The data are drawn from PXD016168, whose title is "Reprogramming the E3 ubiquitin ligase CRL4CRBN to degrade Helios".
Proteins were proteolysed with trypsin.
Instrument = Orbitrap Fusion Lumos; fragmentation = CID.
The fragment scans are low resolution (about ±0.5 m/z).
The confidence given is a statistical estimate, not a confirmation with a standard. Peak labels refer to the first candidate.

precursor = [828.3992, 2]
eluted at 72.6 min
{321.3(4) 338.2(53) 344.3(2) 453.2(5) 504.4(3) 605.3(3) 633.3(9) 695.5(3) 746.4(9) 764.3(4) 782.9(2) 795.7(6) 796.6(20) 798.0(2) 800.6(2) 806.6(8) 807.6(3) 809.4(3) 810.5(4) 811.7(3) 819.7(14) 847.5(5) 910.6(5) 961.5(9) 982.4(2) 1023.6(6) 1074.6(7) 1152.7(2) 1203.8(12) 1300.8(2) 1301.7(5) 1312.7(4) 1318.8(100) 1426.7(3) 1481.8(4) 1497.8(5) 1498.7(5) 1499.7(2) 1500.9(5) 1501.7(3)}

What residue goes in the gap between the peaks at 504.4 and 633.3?
Spacing 128.9 -> glutamate (E), residue mass 129.0.

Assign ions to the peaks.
{"338.2": "y2 +YR", "453.2": "y3 +D", "695.5": "y5 +LE", "809.4": "y6 +N", "910.6": "y7 +T", "1023.6": "y8 +I", "1152.7": "y9 +E", "1312.7": "y10 +C(cam)", "344.3": "b1 +(tmt)-N", "504.4": "b2 +C(cam)", "633.3": "b3 +E", "746.4": "b4 +I", "847.5": "b5 +T", "961.5": "b6 +N", "1074.6": "b7 +L", "1203.8": "b8 +E", "1318.8": "b9 +D", "1481.8": "b10 +Y", "321.3": "y2-NH3", "1300.8": "b9-H2O", "1301.7": "b9-NH3", "605.3": "a3", "819.7": "parent-H2O^2"}

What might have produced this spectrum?
1) (tmt)-NC(cam)EITNLEDYR - almost certain